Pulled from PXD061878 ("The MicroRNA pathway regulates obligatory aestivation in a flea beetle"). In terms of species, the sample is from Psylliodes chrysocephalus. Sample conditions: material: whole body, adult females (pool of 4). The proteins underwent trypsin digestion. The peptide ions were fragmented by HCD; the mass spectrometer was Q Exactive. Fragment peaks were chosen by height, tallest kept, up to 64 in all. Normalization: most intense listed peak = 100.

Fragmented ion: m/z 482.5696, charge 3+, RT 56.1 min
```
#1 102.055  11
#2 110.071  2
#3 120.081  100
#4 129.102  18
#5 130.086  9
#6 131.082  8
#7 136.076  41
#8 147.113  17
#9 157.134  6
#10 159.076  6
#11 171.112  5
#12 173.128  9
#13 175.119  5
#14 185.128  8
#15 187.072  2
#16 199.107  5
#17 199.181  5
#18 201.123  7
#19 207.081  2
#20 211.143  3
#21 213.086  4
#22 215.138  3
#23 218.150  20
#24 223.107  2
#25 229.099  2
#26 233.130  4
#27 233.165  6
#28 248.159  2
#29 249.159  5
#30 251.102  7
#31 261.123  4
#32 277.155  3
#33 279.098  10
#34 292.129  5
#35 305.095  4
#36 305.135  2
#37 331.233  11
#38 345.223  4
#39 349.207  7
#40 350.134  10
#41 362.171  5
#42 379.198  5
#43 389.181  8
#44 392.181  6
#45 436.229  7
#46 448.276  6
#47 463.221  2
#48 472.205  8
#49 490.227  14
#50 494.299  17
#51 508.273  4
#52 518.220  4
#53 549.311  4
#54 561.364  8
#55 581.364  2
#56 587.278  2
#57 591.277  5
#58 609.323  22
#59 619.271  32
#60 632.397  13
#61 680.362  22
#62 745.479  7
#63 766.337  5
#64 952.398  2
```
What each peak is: 147.113 [y1]; 218.150 [y2]; 331.233 [y3]; 494.299 [y4]; 609.323 [y5]; 680.362 [y6]; 199.107 [b2]; 362.171 [b3]; 490.227 [b4]; 619.271 [b5]; 766.337 [b6]; 952.398 [b8]; 129.102 [y1-H2O]; 130.086 [y1-NH3]; 201.123 [y2-NH3]; 171.112 [a2]; 591.277 [a5]; 157.134 [int LA-CO]; 185.128 [int LA]; 187.072 [int AD]; 233.130 [int PY-CO]; 249.159 [int YL-CO]; 251.102 [int DY-CO]; 261.123 [int PY]; 277.155 [int YL]; 279.098 [int DY]; 292.129 [int YQ]; 350.134 [int ADY]; 389.181 [int PYQ]; 392.181 [int DYL]; 463.221 [int ADYL]; 518.220 [int PYQE]; 102.055 [Imm-E]; 120.081 [Imm-F]; 136.076 [Imm-Y]
Candidate: TPYQEFADYLAK (prob. 99%)
Modifications: none
Monoisotopic mass: 1444.6874 Da
Precursor error: -0.3 ppm
Matched intensity: 76%
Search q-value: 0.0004
Observed mass: 1444.687 Da
Stretches of unproven order: T1-P2
Another precursor seems to contribute: SAETTPLIAIVTTK, charge 3, m/z 482.28; its peaks: 159.076 [b2]; 248.159 [y2]; 349.207 [y3]; 448.276 [y4]; 561.364 [y5]; 632.397 [y6]; 745.479 [y7]